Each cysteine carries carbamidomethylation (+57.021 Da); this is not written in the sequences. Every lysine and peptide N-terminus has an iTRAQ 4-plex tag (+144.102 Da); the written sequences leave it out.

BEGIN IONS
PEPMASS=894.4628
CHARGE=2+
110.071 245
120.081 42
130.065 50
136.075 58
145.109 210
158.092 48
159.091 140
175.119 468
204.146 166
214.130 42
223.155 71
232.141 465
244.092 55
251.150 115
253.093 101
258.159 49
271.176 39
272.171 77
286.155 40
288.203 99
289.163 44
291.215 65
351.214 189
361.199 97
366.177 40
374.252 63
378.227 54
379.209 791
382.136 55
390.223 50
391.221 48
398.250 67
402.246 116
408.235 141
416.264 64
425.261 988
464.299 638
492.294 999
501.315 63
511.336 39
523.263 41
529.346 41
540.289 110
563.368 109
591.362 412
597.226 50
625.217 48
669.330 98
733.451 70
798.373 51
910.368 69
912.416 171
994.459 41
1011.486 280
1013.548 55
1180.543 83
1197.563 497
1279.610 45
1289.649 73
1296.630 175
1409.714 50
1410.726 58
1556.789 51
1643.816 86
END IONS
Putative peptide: SFLVWVNEEDHLR
Probability: 0.99
Formula: C79[13C]3H122N21[15N]O23 | Calculated mass: 1786.9124 Da | Precursor error: -0.8 ppm | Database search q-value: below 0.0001 | Organism: Mus musculus | Order not fixed by the main ion series: none
Identified fragments:
y1 175.119
y2 288.203
y3 425.261
y4 540.289
y5 669.330
y6 798.373
y7 912.416
y8 1011.486
y9 1197.563
y10 1296.630
y11 1409.714
y12 1556.789
b1 232.141
b2 379.209
b3 492.294
b4 591.362
y1-NH3 158.092
y2-NH3 271.176
y3-NH3 408.235
y4-NH3 523.263
y8-NH3 994.459
y9-NH3 1180.543
y10-NH3 1279.610
b2-H2O 361.199
a1 204.146
a2 351.214
a3 464.299
a4 563.368
internal-HL-CO 223.155
internal-NE 244.092
internal-HL 251.150
internal-DH 253.093
internal-VW-CO 258.159
internal-VW 286.155
internal-DHL 366.177
internal-EDH 382.136
immonium H 110.071
immonium F 120.081
immonium W 159.091
intact tag 145.109
y11 isotope 1410.726

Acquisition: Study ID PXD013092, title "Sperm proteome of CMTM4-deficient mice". Source organism: Mus musculus. Sample details: material: sperm; itraq mix: Cmtm4 knockout and wild type. The proteins underwent trypsin digestion. Data acquired on Q Exactive.